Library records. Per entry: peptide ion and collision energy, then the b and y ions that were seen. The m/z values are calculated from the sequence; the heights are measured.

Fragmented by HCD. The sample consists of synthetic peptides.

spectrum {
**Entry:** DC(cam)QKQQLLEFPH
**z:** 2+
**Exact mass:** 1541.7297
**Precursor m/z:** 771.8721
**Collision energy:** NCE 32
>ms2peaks
- 156.08 = 79.98 (y1)
- 253.13 = 100.00 (y2)
- 276.06 = 14.00 (b2)
- 400.20 = 15.00 (y3)
- 404.12 = 9.00 (b3)
- 451.21 = 6.00 (b7^2)
- 529.24 = 10.00 (y4)
- 532.22 = 4.00 (b4)
- 570.31 = 4.00 (y9^2)
- 572.28 = 3.00 (b9^2)
- 660.28 = 10.00 (b5)
- 714.36 = 6.00 (y11^2)
- 755.41 = 7.00 (y6)
- 788.34 = 6.00 (b6)
- 883.47 = 6.00 (y7)
- 901.42 = 6.00 (b7)
- 1011.53 = 6.00 (y8)
- 1014.50 = 3.00 (b8)
- 1139.62 = 4.00 (y9)
- 1143.55 = 7.00 (b9)
- 1290.61 = 6.00 (b10)
}

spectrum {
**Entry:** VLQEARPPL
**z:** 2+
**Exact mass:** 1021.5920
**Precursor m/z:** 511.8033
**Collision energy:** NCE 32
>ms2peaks
- 213.16 = 18.99 (b2)
- 229.15 = 8.00 (y2)
- 326.21 = 33.01 (y3)
- 341.22 = 6.00 (b3)
- 405.73 = 6.00 (y7^2)
- 462.27 = 5.00 (y8^2)
- 470.26 = 2.00 (b4)
- 482.31 = 10.00 (y4)
- 553.35 = 37.99 (y5)
- 682.39 = 68.99 (y6)
- 697.40 = 8.00 (b6)
- 810.45 = 100.00 (y7)
- 923.53 = 9.00 (y8)
}

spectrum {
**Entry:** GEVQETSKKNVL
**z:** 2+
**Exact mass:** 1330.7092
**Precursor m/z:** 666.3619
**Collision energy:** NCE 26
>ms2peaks
- 132.10 = 1.00 (y1)
- 187.07 = 23.00 (b2)
- 231.17 = 6.00 (y2)
- 286.14 = 18.99 (b3)
- 345.21 = 3.00 (y3)
- 414.20 = 9.00 (b4)
- 459.77 = 1.00 (y8^2)
- 473.31 = 9.00 (y4)
- 494.26 = 4.00 (b9^2)
- 523.80 = 31.01 (y9^2)
- 543.24 = 11.00 (b5)
- 551.28 = 28.00 (b10^2)
- 573.33 = 58.01 (y10^2)
- 600.81 = 100.00 (b11^2)
- 601.40 = 4.00 (y5)
- 637.85 = 4.00 (y11^2)
- 644.29 = 5.00 (b6)
- 688.44 = 13.00 (y6)
- 731.32 = 3.00 (b7)
- 789.48 = 25.00 (y7)
- 859.42 = 3.00 (b8)
- 918.53 = 27.00 (y8)
- 987.51 = 14.00 (b9)
- 1046.58 = 15.00 (y9)
- 1101.55 = 5.00 (b10)
- 1145.65 = 3.00 (y10)
}

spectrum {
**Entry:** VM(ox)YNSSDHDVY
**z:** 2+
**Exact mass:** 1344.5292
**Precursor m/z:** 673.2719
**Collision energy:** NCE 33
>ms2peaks
- 182.08 = 31.01 (y1)
- 247.11 = 100.00 (b2)
- 281.15 = 7.00 (y2)
- 396.18 = 2.00 (y3)
- 410.17 = 12.00 (b3)
- 475.69 = 3.00 (b8^2)
- 582.73 = 5.00 (b10^2)
- 623.74 = 2.00 (y10^2)
- 648.26 = 12.00 (y5)
- 735.29 = 13.00 (y6)
- 822.33 = 28.00 (y7)
- 936.37 = 37.01 (y8)
- 1065.39 = 14.00 (b9)
- 1099.43 = 98.00 (y9)
- 1164.46 = 4.00 (b10)
- 1246.47 = 10.00 (y10)
}

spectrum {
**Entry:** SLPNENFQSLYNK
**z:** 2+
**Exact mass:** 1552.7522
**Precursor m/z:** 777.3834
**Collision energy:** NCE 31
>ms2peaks
- 147.11 = 13.00 (y1)
- 201.12 = 11.00 (b2)
- 261.16 = 36.01 (y2)
- 424.22 = 33.01 (y3)
- 537.30 = 13.00 (y4)
- 624.34 = 33.01 (y5)
- 628.80 = 1.00 (y10^2)
- 677.33 = 100.00 (y11^2)
- 733.87 = 2.00 (y12^2)
- 752.39 = 17.00 (y6)
- 899.46 = 18.99 (y7)
- 930.43 = 4.00 (b8)
- 1013.51 = 22.00 (y8)
- 1142.55 = 24.00 (y9)
- 1256.59 = 25.00 (y10)
- 1353.64 = 23.00 (y11)
}

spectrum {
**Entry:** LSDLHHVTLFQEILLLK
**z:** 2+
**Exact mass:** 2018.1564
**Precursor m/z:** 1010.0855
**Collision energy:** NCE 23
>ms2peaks
- 147.11 = 7.81 (y1)
- 260.20 = 34.38 (y2)
- 373.28 = 20.31 (y3)
- 486.36 = 10.94 (y4)
- 566.29 = 84.38 (b5)
- 599.45 = 7.81 (y5)
- 703.35 = 57.81 (b6)
- 710.86 = 50.00 (b12^2)
- 767.41 = 40.62 (b13^2)
- 795.97 = 53.12 (y13^2)
- 802.42 = 90.62 (b7)
- 823.95 = 100.00 (b14^2)
- 852.51 = 43.75 (y14^2)
- 880.49 = 78.12 (b15^2)
- 903.47 = 14.06 (b8)
- 910.03 = 9.38 (y15^2)
- 937.03 = 64.06 (b16^2)
- 1003.62 = 29.69 (y8)
- 1016.55 = 26.56 (b9)
- 1163.62 = 9.38 (b10)
- 1217.75 = 68.75 (y10)
- 1316.82 = 42.19 (y11)
- 1453.88 = 59.38 (y12)
}

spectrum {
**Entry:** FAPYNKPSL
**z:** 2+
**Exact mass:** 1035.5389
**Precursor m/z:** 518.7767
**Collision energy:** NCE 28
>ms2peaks
- 219.11 = 7.00 (b2)
- 316.19 = 3.00 (y3)
- 409.72 = 100.00 (y7^2)
- 444.28 = 2.00 (y4)
- 445.24 = 3.00 (y8^2)
- 558.32 = 8.00 (y5)
- 721.39 = 10.00 (y6)
- 818.44 = 18.99 (y7)
}

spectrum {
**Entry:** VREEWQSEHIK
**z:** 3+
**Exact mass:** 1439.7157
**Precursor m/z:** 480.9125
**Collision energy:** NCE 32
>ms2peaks
- 147.11 = 14.00 (y1)
- 199.13 = 2.00 (y3^2)
- 256.18 = 7.00 (b2)
- 257.63 = 2.00 (b4^2)
- 260.20 = 12.00 (y2)
- 307.17 = 6.00 (y5^2)
- 350.67 = 18.01 (b5^2)
- 385.22 = 9.00 (b3)
- 397.26 = 18.01 (y3)
- 414.70 = 4.00 (b6^2)
- 458.22 = 1.00 (b7^2)
- 514.26 = 100.00 (b4)
- 526.30 = 9.00 (y4)
- 591.27 = 6.00 (b9^2)
- 613.33 = 66.99 (y5)
- 647.81 = 11.00 (b10^2)
- 671.33 = 6.00 (y10^2)
- 700.34 = 32.01 (b5)
- 741.39 = 13.00 (y6)
- 828.40 = 7.00 (b6)
- 915.43 = 2.00 (b7)
- 1044.47 = 5.00 (b8)
}

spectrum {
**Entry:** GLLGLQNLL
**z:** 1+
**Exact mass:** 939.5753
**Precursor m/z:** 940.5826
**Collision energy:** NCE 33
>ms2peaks
- 132.10 = 2.00 (y1)
- 171.11 = 43.99 (b2)
- 245.19 = 11.00 (y2)
- 284.20 = 49.00 (b3)
- 341.22 = 100.00 (b4)
- 359.23 = 4.00 (y3)
- 454.30 = 36.01 (b5)
- 487.29 = 7.00 (y4)
- 582.36 = 14.00 (b6)
- 696.40 = 11.00 (b7)
- 809.49 = 10.00 (b8)
}

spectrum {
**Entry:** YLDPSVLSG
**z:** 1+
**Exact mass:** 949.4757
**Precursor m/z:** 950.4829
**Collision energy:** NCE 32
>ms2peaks
- 163.07 = 5.00 (y2)
- 276.16 = 9.00 (y3)
- 277.15 = 38.99 (b2)
- 375.22 = 6.00 (y4)
- 392.18 = 100.00 (b3)
- 489.23 = 8.00 (b4)
- 559.31 = 83.98 (y6)
- 576.27 = 29.00 (b5)
- 674.34 = 5.00 (y7)
- 675.33 = 93.99 (b6)
- 788.42 = 33.01 (b7)
- 875.45 = 8.00 (b8)
}

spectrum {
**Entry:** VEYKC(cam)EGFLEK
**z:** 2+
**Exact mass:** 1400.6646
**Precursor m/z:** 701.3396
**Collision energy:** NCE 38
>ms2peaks
- 147.11 = 50.98 (y1)
- 229.12 = 91.99 (b2)
- 276.16 = 35.01 (y2)
- 389.24 = 31.01 (y3)
- 392.18 = 5.00 (b3)
- 505.75 = 22.00 (y8^2)
- 536.31 = 5.00 (y4)
- 587.28 = 6.00 (y9^2)
- 593.33 = 37.01 (y5)
- 680.31 = 6.00 (b5)
- 722.37 = 27.00 (y6)
- 866.37 = 6.00 (b7)
- 882.40 = 100.00 (y7)
- 1010.50 = 42.99 (y8)
- 1013.44 = 7.00 (b8)
- 1173.56 = 18.01 (y9)
}

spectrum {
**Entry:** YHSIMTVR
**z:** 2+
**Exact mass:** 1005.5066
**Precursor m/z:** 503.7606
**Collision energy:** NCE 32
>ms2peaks
- 175.12 = 8.00 (y1)
- 274.19 = 1.00 (y2)
- 301.13 = 66.99 (b2)
- 375.24 = 3.00 (y3)
- 388.16 = 6.00 (b3)
- 422.23 = 45.00 (y7^2)
- 506.28 = 9.00 (y4)
- 619.36 = 18.99 (y5)
- 706.39 = 100.00 (y6)
- 843.45 = 2.00 (y7)
}